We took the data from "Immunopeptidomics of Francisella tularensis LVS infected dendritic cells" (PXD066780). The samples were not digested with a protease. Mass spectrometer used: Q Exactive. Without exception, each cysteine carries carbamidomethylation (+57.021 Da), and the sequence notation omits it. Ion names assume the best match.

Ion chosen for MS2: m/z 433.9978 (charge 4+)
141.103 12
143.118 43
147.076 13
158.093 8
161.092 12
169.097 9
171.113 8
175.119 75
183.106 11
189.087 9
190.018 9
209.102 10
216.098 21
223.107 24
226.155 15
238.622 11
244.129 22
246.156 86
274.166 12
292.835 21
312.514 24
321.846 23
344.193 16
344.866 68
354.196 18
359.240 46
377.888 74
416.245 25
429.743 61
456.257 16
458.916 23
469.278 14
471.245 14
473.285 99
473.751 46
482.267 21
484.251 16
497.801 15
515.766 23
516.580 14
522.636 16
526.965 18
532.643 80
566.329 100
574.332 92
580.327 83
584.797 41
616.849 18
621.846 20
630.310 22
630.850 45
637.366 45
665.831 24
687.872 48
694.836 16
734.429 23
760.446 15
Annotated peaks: 158.093 y1-NH3, 175.119 y1, 183.106 b3^2+, 209.102 b2, 216.098 TN internal, 238.622 b4-NH3^2+, 246.156 y2, 292.835 b7^3+, 321.846 b8^3+, 354.196 b9^3+, 359.240 y3, 429.743 precursor-NH3^4+, 456.257 y4-NH3, 458.916 b12^3+, 473.285 y4, 473.751 b8-NH3^2+, 482.267 b8^2+, 532.643 y14^3+, 574.332 y5, 580.327 b10^2+, 621.846 b11-H2O^2+, 630.850 b11^2+, 687.872 b12^2+
Rank 1: HARQQVRSPVTNIAR (99%)
Mods: none
Molecular formula: C72H125N29O21
Mass error: +0.9 ppm
Explained intensity: 54%
Cleavages seen: 11 of 14
From protein: AP-2 complex subunit mu (Ap2m1, P84091)
Species: Mus musculus